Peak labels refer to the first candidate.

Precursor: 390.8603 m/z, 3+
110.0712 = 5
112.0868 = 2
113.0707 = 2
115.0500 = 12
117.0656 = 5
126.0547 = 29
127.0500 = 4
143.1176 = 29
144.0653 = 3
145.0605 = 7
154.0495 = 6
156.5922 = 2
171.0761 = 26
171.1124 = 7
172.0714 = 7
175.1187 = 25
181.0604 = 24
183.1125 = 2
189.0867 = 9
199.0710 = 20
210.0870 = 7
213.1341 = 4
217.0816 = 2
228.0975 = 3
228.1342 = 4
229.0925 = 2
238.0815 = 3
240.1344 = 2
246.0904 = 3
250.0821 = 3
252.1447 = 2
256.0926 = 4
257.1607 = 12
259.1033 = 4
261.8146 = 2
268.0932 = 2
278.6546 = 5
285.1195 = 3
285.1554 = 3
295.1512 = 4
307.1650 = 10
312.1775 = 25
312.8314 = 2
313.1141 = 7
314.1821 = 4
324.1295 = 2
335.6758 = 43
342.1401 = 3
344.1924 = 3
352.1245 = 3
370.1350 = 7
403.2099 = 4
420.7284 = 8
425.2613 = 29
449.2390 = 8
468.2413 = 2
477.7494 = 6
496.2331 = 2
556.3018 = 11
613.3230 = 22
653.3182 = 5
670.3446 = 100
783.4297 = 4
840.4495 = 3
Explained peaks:
110.0712  immonium H
112.0868  immonium R-NH3
115.0500  internal GG
117.0656  internal SG-CO
127.0500  internal SG-H2O
143.1176  internal GL-CO
145.0605  internal SG
156.5922  y2²⁺
171.1124  internal GL
172.0714  internal GGG
175.1187  y1
189.0867  a2
199.0710  b2-H2O
213.1341  y3²⁺
217.0816  b2
228.1342  internal GGL
246.0904  internal GGM
256.0926  b3-H2O
259.1033  internal SGGG
278.6546  y4²⁺
285.1554  internal GGGL
295.1512  y2-NH3
307.1650  y5²⁺
312.1775  y2
313.1141  b4-H2O
335.6758  y6²⁺
370.1350  b5-H2O
420.7284  y8²⁺
425.2613  y3
449.2390  y9²⁺
477.7494  y10²⁺
556.3018  y4
613.3230  y5
653.3182  y6-NH3
670.3446  y6
783.4297  y7
840.4495  y8
Peptide call: ESGGGLGGMLHR
Reliability: 0.99
Not ruled out: -
Molecular formula: C47H79N17O16S | Monoisotopic mass: 1169.5611 Da | Mass error: -1.8 ppm | Explained intensity: 75% | Bond coverage: 10 of 11 | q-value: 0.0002 | Protein match: BnaC02g45160D protein (BnaC02g45160D, A0A078JHB9) | Location: 95-106 | Protein's organism: Brassica napus | Precursor neutral mass: 1169.559 Da | Residues whose order the peaks leave open: E1-S2

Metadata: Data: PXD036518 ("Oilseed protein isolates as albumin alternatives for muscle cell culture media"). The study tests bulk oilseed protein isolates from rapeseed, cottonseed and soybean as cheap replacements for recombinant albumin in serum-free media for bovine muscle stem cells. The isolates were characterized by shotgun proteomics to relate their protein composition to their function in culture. Conditions of this sample: organism: Brassica napus; material: rapeseed protein isolate; extract: alkaline extraction, acid precipitation, soluble at pH 7.2, ultrafiltration 3 kDa. Proteins were cut into peptides with trypsin. Instrument: Orbitrap Exploris 480; fragmentation: HCD.